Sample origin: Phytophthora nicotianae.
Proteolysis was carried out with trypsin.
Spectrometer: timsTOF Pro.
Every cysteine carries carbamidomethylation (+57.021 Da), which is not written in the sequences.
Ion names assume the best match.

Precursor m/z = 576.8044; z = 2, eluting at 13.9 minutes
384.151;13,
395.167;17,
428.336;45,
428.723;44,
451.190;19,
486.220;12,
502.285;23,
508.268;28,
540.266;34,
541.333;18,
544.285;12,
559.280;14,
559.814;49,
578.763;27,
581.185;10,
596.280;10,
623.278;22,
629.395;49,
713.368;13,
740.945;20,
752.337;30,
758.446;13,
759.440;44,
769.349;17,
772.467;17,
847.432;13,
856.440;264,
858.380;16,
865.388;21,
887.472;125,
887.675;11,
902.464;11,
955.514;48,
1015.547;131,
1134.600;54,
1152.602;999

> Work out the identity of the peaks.
y_5 629.395
y_6 758.446
y_7 887.472
y_8 1015.547
y_8++ 508.268
b_3 395.167
b_5 623.278
b_7 865.388
precursor 1152.602

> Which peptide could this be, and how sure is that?
HQEEVELLR
P(correct): 99%
Lower-ranked matches: nothing close

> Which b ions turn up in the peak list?
b3, b5 and b7.

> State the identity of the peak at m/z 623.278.
That's b_5 at m/z 623.278, in other words the first 5 residues (HQEEV), charge 1+.